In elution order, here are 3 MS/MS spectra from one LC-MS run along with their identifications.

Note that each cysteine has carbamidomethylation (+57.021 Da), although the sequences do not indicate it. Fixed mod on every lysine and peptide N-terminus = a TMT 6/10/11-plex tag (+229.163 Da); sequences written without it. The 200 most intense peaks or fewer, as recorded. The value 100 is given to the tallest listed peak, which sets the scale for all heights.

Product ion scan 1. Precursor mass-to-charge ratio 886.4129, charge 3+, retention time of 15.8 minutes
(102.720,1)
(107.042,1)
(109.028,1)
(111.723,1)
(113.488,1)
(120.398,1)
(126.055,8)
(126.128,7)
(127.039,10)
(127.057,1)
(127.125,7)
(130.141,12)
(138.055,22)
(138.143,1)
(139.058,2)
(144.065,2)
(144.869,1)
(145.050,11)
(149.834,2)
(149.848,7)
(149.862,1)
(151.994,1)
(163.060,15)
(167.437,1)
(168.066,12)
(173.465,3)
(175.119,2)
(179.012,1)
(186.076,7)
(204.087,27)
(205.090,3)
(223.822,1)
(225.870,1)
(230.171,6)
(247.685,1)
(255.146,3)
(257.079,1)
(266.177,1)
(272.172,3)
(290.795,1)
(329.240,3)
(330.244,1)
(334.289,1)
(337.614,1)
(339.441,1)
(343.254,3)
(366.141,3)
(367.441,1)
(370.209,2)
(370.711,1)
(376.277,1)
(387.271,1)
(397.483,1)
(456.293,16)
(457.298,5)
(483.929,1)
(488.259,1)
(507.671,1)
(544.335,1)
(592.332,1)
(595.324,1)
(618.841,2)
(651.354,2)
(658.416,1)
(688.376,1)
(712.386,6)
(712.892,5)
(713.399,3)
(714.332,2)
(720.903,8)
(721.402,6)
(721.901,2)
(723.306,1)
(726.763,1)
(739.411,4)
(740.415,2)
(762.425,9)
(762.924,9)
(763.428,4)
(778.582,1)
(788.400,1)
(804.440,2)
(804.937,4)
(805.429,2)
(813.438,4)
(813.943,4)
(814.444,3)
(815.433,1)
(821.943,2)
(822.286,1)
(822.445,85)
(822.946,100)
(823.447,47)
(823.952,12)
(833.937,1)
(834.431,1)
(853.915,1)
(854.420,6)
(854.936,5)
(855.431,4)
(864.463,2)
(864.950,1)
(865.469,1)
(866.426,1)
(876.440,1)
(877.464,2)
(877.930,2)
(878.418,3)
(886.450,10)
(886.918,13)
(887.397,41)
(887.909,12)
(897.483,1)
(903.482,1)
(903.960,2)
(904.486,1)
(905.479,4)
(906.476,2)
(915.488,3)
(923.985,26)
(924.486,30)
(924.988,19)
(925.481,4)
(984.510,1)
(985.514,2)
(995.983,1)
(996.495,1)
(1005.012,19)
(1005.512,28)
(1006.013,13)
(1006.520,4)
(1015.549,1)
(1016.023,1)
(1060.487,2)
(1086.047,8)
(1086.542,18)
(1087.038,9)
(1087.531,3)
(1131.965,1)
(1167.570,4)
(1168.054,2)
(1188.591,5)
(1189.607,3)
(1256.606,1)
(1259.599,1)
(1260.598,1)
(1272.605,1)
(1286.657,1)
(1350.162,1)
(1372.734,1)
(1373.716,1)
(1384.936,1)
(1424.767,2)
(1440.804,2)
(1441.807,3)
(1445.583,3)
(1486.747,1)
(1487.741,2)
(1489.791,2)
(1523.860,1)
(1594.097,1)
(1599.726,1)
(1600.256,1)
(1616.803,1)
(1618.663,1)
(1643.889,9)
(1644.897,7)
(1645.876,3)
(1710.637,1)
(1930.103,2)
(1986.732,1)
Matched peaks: 126.128 reporter | 127.125 reporter | 130.141 reporter | 138.055 ox HexNAc fragment | 139.058 ox HexNAc fragment isotope | 144.065 ox HexNAc fragment | 168.066 ox HexNAc-2H2O | 175.119 y1 | 186.076 ox HexNAc-H2O | 204.087 ox HexNAc | 205.090 ox HexNAc isotope | 230.171 tag ion | 255.146 y2-NH3 | 272.172 y2 | 343.254 b1 | 366.141 ox HexHexNAc | 370.209 y7(2+) | 370.711 y7(2+) isotope | 456.293 y4 | 457.298 y4 isotope | 544.335 b3 | 720.903 Y0(2+) | 721.402 Y0(2+) isotope | 721.901 Y0(2+) 2nd isotope | 739.411 y7 | 740.415 y7 isotope | 822.445 Y1(2+) | 822.946 Y1(2+) isotope | 823.447 Y1(2+) 2nd isotope | 823.952 Y1(2+) 3rd isotope | 897.483 y9 | 923.985 Y2(2+) | 924.486 Y2(2+) isotope | 924.988 Y2(2+) 2nd isotope | 984.510 y10 | 985.514 b8 | 1005.012 Y3(2+) | 1005.512 Y3(2+) isotope | 1006.013 Y3(2+) 2nd isotope | 1006.520 Y3(2+) 3rd isotope | 1086.047 Y4(2+) | 1086.542 Y4(2+) isotope | 1087.038 Y4(2+) 2nd isotope | 1087.531 Y4(2+) 3rd isotope | 1440.804 Y0 | 1441.807 Y0 isotope | 1643.889 Y1 | 1644.897 Y1 isotope
Ranking:
1. LN[Glycan:HexNAc2Hex5]SSAPADALPR (90%)
Mods: an N-glycan of composition HexNAc2Hex5 on N2 | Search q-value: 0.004 | Taxon: Chlamydomonas reinhardtii

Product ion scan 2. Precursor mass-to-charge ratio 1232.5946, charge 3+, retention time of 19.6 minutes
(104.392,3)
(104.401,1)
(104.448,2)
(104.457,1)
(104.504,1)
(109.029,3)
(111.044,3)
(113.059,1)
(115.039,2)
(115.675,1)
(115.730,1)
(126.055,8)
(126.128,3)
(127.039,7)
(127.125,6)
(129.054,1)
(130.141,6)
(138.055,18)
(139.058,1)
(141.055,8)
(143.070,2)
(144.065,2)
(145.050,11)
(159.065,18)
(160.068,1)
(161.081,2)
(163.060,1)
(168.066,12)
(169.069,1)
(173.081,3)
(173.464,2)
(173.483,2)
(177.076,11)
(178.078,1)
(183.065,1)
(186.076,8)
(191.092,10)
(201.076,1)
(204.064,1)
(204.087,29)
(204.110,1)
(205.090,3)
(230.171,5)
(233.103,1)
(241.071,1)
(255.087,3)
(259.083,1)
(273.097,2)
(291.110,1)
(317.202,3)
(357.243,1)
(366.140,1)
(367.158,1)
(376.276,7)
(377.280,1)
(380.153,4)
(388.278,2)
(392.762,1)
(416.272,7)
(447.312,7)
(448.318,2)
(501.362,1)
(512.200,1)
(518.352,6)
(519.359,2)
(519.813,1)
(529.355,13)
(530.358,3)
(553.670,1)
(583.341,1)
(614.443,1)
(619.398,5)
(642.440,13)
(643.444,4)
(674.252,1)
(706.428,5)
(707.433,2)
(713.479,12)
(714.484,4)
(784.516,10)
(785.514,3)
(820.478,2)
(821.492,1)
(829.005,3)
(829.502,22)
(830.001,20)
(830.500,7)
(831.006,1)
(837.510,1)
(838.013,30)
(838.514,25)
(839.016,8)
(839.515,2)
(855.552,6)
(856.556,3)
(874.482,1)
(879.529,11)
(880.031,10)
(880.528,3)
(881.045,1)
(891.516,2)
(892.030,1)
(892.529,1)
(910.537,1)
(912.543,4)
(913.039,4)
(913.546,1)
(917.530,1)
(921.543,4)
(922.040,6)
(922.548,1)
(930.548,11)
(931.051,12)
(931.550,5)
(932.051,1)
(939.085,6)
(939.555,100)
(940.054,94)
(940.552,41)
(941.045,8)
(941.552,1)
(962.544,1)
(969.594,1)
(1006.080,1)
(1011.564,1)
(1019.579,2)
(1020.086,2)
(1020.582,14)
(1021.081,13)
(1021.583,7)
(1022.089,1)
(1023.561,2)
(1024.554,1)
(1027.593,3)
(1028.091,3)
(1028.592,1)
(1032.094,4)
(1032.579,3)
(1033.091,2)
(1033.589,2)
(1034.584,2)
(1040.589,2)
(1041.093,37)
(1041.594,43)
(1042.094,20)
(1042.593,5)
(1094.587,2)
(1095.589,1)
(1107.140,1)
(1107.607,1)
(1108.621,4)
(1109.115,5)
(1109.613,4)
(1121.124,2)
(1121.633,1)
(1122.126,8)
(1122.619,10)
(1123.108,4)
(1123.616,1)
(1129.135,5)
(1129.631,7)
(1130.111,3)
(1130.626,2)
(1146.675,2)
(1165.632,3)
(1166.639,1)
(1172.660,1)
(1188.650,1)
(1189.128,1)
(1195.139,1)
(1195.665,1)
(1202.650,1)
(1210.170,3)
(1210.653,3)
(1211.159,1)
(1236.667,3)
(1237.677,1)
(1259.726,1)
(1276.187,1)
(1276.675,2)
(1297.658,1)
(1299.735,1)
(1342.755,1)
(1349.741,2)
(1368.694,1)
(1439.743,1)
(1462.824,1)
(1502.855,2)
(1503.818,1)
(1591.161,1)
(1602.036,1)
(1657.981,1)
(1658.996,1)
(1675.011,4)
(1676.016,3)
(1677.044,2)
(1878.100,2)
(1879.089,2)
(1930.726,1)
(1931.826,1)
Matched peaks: 126.128 reporter | 127.125 reporter | 130.141 reporter | 138.055 ox HexNAc fragment | 139.058 ox HexNAc fragment isotope | 144.065 ox HexNAc fragment | 168.066 ox HexNAc-2H2O | 169.069 ox HexNAc-2H2O isotope | 186.076 ox HexNAc-H2O | 204.087 ox HexNAc | 205.090 ox HexNAc isotope | 230.171 tag ion | 317.202 b1 | 366.140 ox HexHexNAc | 376.276 y1 | 377.280 y1 isotope | 388.278 a2 | 416.272 b2 | 447.312 y2 | 448.318 y2 isotope | 501.362 a3 | 518.352 y3 | 519.359 y3 isotope | 529.355 b3 | 530.358 b3 isotope | 614.443 a4 | 619.398 y4 | 642.440 b4 | 643.444 b4 isotope | 706.428 y5 | 707.433 y5 isotope | 713.479 b5 | 714.484 b5 isotope | 784.516 b6 | 785.514 b6 isotope | 820.478 y6 | 838.013 Y0(2+) | 838.514 Y0(2+) isotope | 839.016 Y0(2+) 2nd isotope | 839.515 Y0(2+) 3rd isotope | 855.552 b7 | 856.556 b7 isotope | 891.516 y7 | 939.555 Y1(2+) | 940.054 Y1(2+) isotope | 940.552 Y1(2+) 2nd isotope | 962.544 y8 | 969.594 b8 | 1041.093 Y2(2+) | 1041.594 Y2(2+) isotope | 1042.094 Y2(2+) 2nd isotope | 1042.593 Y2(2+) 3rd isotope | 1122.126 Y3(2+) | 1122.619 Y3(2+) isotope | 1146.675 y10 | 1299.735 b12 | 1675.011 Y0 | 1676.016 Y0 isotope | 1878.100 Y1 | 1879.089 Y1 isotope
Ranking:
1. SVIIAAANSTAAK with an N-glycan of about 2020 Da, composition not settled, taking the precursor as the M+1 isotope peak (90%)

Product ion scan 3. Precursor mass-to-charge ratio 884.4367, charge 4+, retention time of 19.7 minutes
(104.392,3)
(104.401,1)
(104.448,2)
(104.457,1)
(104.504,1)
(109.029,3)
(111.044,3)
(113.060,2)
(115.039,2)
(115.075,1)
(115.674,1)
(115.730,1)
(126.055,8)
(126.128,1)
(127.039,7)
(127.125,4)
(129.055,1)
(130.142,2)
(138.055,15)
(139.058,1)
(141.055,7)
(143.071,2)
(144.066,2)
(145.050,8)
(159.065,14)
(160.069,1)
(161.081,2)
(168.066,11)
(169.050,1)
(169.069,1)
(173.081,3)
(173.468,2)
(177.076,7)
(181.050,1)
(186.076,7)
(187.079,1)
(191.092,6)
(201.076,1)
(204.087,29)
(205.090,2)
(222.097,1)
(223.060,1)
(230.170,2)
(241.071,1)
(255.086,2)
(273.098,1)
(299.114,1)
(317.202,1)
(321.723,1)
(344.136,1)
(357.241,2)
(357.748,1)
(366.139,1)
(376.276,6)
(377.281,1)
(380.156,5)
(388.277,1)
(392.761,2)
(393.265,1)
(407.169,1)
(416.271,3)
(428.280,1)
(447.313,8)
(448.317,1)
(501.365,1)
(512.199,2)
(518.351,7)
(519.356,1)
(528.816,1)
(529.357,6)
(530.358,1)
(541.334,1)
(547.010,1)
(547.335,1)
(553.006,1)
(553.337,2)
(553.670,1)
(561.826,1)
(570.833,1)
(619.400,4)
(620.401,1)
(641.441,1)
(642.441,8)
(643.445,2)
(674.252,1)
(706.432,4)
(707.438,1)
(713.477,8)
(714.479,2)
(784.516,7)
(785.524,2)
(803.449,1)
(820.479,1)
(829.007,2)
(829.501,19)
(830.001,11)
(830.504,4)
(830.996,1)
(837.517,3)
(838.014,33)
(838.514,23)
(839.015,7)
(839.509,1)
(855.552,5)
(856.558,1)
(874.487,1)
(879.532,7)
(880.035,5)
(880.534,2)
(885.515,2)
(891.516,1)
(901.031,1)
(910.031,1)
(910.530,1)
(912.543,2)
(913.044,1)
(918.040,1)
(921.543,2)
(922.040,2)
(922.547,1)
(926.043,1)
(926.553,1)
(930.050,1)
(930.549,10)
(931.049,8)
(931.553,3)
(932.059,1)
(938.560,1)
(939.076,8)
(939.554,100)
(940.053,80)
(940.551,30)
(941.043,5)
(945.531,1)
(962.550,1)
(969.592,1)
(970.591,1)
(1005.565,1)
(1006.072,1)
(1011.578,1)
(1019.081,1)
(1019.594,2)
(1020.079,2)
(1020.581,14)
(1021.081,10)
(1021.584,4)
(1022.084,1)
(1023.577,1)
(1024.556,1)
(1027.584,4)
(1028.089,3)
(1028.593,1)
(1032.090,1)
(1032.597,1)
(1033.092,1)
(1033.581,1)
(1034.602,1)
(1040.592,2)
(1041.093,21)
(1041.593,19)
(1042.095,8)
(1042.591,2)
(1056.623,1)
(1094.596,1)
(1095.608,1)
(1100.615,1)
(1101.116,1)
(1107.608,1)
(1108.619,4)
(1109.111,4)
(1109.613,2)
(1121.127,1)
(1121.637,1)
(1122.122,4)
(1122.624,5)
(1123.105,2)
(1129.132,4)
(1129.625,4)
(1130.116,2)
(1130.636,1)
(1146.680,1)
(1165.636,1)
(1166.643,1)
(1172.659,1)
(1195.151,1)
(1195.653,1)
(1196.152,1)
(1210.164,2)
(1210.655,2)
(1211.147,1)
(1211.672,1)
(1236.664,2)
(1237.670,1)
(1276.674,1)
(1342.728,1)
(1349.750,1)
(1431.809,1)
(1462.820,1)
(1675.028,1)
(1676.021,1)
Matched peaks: 126.128 reporter | 127.125 reporter | 130.142 reporter | 138.055 ox HexNAc fragment | 139.058 ox HexNAc fragment isotope | 144.066 ox HexNAc fragment | 168.066 ox HexNAc-2H2O | 169.069 ox HexNAc-2H2O isotope | 186.076 ox HexNAc-H2O | 187.079 ox HexNAc-H2O isotope | 204.087 ox HexNAc | 205.090 ox HexNAc isotope | 230.170 tag ion | 317.202 b1 | 376.276 y1 | 377.281 y1 isotope | 416.271 b2 | 447.313 y2 | 448.317 y2 isotope | 512.199 ox HexHexNAcFuc | 518.351 y3 | 519.356 y3 isotope | 529.357 b3 | 530.358 b3 isotope | 619.400 y4 | 620.401 y4 isotope | 642.441 b4 | 643.445 b4 isotope | 706.432 y5 | 707.438 y5 isotope | 713.477 b5 | 714.479 b5 isotope | 784.516 b6 | 785.524 b6 isotope | 820.479 y6 | 838.014 Y0(2+) | 838.514 Y0(2+) isotope | 839.015 Y0(2+) 2nd isotope | 855.552 b7 | 856.558 b7 isotope | 874.487 y7-NH3 | 891.516 y7 | 939.554 Y1(2+) | 940.053 Y1(2+) isotope | 940.551 Y1(2+) 2nd isotope | 969.592 b8 | 970.591 b8 isotope | 1033.581 y9 | 1041.093 Y2(2+) | 1041.593 Y2(2+) isotope | 1042.095 Y2(2+) 2nd isotope | 1042.591 Y2(2+) 3rd isotope | 1056.623 b9 | 1122.122 Y3(2+) | 1122.624 Y3(2+) isotope
Ranking:
1. SVIIAAANSTAAK with an N-glycan of about 1858 Da, composition not settled, taking the precursor as the M+2 isotope peak (90%)

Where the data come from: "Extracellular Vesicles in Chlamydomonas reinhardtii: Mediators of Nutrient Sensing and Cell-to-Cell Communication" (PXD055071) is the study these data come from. The specimen is from Chlamydomonas reinhardtii. Conditions of this sample: material: extracellular vesicles from culture medium. Peptides were produced with trypsin as the protease. Instrument: Orbitrap Fusion (fragmentation by HCD).